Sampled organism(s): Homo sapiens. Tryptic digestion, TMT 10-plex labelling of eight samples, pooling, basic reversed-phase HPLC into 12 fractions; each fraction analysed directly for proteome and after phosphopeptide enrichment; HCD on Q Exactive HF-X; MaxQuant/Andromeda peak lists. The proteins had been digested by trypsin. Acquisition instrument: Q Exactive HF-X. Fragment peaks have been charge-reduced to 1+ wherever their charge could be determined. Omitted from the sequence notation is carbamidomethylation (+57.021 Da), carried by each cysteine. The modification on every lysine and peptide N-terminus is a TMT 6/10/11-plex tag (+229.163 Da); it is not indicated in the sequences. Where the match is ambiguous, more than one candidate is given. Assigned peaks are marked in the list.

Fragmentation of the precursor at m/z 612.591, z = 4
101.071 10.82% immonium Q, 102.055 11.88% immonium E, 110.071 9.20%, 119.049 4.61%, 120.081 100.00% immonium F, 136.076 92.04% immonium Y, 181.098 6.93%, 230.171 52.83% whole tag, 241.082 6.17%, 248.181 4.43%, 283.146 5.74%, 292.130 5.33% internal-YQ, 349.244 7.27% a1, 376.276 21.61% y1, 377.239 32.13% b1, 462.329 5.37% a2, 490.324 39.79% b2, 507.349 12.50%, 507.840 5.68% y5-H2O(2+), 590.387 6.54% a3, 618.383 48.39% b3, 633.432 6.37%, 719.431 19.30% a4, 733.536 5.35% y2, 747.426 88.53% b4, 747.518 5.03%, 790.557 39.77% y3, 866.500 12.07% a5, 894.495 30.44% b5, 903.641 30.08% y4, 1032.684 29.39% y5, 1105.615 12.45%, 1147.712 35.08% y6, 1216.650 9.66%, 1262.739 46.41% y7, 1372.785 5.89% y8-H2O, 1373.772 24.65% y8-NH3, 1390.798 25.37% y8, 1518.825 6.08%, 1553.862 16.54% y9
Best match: FLQEFYQDDELGKK (0.99)
Modified residues: only the fixed ones; Bond coverage: 13 of 13; Protein match: DNA replication licensing factor MCM7 (MCM7, P33993); Protein positions: 16-29; Neutral mass: 2446.335 Da; Order taken from the database: none